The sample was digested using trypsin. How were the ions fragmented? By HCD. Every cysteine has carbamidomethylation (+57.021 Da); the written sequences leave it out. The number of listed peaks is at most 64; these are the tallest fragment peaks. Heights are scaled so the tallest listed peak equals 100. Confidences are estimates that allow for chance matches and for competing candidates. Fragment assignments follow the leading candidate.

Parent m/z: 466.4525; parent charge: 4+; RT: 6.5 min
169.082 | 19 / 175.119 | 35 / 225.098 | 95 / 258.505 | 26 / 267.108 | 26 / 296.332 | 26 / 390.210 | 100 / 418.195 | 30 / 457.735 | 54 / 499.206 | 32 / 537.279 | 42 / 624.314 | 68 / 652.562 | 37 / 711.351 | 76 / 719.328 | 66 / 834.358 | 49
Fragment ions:
175.119,y_1
225.098,b_2
267.108,int. HE
390.210,y_4
537.279,y_5
624.314,y_6
Peptide candidates:
- SHHESHGGGHESSFGASR (confidence 90%)
Calculated mass: 1861.7840 Da
Explained intensity: 47%
Bond coverage: 5 of 17
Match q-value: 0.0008
Neutral mass: 1861.781 Da